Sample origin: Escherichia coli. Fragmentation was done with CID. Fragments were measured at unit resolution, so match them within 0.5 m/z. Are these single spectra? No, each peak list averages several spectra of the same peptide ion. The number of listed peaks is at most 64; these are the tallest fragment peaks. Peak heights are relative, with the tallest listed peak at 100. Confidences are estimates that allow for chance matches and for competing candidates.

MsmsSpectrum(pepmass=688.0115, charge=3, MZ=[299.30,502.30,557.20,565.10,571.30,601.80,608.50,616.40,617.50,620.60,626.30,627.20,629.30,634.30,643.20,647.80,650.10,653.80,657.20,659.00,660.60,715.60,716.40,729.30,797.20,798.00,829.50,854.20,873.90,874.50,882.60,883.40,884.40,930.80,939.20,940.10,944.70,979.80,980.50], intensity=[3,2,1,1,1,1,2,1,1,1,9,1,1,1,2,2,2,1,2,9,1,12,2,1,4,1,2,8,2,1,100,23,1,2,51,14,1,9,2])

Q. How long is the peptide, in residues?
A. Its length is 19 residues.

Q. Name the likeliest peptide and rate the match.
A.
* NAIGNYITSGELPDENARK	almost certain, 99%

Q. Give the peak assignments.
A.
  299.30 b_3
  626.30 y_17^3+
  659.00 y_12^2+
  715.60 y_13^2+
  797.20 y_14^2+
  854.20 y_15^2+
  882.60 y_16^2+
  939.20 y_17^2+